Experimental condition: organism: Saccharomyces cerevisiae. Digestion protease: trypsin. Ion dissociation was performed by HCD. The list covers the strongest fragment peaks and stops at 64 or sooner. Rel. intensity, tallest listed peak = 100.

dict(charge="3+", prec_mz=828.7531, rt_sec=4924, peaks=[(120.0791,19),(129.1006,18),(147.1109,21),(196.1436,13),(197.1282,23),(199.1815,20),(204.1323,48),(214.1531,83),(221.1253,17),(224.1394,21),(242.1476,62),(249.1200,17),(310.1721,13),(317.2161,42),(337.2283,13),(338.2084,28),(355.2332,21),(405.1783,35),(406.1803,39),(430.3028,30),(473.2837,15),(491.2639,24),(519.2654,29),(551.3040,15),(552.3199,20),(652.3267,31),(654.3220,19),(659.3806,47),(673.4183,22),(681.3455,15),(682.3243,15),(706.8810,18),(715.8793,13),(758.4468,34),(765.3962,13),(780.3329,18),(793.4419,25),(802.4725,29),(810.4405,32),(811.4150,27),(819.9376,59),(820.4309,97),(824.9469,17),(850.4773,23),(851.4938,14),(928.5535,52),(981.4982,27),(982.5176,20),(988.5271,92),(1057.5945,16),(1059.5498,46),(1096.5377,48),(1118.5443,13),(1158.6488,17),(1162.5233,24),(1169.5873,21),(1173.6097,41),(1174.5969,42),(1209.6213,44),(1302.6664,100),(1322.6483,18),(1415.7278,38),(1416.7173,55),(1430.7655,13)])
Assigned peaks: 147.1109 (y1+ +K), 317.2161 (y3+ +GI), 430.3028 (y4+ +I), 793.4419 (y7+ +PHE), 850.4773 (y8+ +G), 981.4982 (y9+ +M), 491.2639 (y9++), 1096.5377 (y10+ +D), 1209.6213 (y11+ +I), 1118.5443 (y21++), 249.1200 (b2+ +FT), 1162.5233 (b11+), 1169.5873 (b22++), 129.1006 (y1-H2O+), 988.5271 (y18-NH3++), 221.1253 (a2+), 355.2332 (internal-QII), 120.0791 (imm F)
Suggested sequence: FTDAGDKPTTQIIDMGPHEIGIK
Estimated probability: 90%
Modifications: none | Formula: C109H174N28O36S | Calculated monoisotopic mass: 2483.2366 Da | Mass error: +0.3 ppm | Cleavages seen: 10 of 22 | Precursor neutral mass: 2483.237 Da | Order not shown by the fragments: F1-T2, D3-Q11, P17-E19, G21-I22